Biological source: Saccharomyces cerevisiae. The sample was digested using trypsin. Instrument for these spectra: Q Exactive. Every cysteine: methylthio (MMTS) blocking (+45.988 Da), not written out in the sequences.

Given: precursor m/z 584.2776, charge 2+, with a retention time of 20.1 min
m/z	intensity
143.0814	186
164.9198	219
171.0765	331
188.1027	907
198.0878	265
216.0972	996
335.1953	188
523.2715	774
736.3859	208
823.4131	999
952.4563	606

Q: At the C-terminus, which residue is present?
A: It is lysine (K).

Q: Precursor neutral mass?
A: 1166.541 Da, calculated as (m/z − 1.00728) × 2.

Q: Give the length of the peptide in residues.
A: Residue count: 11.

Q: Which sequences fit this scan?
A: NTESNVSTTSK (0.99)

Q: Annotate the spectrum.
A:
335.20,y3
523.27,y5
736.39,y7
823.41,y8
952.46,y9
216.10,b2
198.09,b2-H2O
188.10,a2

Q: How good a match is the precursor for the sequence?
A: Using the theoretical m/z of 584.2780, one obtains an error of -0.7 ppm.

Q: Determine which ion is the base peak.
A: The peak at m/z 823.4131 belongs to y8, i.e. the last 8 residues (SNVSTTSK), charge 1+.